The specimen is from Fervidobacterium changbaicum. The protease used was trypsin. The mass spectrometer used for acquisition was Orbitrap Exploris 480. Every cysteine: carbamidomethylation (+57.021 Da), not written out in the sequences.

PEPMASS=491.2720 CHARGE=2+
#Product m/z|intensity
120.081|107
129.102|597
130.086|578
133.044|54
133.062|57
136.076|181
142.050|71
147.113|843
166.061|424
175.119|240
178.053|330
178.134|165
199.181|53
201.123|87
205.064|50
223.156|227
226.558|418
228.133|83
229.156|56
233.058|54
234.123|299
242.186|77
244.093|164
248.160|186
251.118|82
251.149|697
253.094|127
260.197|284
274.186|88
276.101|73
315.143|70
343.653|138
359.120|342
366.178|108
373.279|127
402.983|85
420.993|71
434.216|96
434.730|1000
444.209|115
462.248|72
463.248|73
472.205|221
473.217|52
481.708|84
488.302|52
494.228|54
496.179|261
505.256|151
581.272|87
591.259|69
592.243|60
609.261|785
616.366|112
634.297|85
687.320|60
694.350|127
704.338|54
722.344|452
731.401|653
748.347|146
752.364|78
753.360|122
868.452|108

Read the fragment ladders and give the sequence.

The precursor is at m/z 491.2720, its charge is 2+, and its neutral mass is 980.529 Da.

Stepping through the y ions from the C-terminus, beginning from water plus a proton (19.018):
y1 147.113: +128.095 = K
y2 260.197: +113.084 = L/I
y3 373.279: +113.082 = L/I
y4 488.302: +115.023 = D
y5 616.366: +128.064 = Q
y6 731.401: +115.035 = D
y7 868.452: +137.051 = H
The gap from the last y ion to the whole peptide (MH+) is 113.08, which corresponds to L/I

The b ladder begins at 1.007 (a proton) and is read from the N-terminus:
b2 251.149: +250.142 = a gap that fits H + L/I (order open)
b3 366.178: +115.029 = D
b5 609.261: +243.083 = a gap that fits D + Q, or E + N, or G + W (order open)
b6 722.344: +113.083 = L/I
Going from the last b ion to the whole peptide (MH+ minus water): 241.18 = a gap that fits K + L/I (order open)

The peptide matched here is LHDQDIIK; its mass is calculated as 980.529 Da. Telling L from I takes more than these masses.

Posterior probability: 0.99
Assigned peaks:
y(7)²⁺	434.730
y(1)	147.113
b(5)	609.261
b(2)	251.149
y(6)	731.401
y(1)-H2O	129.102
y(1)-NH3	130.086
b(6)	722.344
int. DQD	359.120
y(2)	260.197
int. HDQD	496.179
a(2)	223.156
int. DQDI	472.205
int. DQ	244.093
int. HD	253.094
a(6)	694.350
y(3)	373.279
y(5)	616.366
b(3)	366.178
y(7)	868.452
y(2)-H2O	242.186
b(6)-H2O	704.338
y(4)	488.302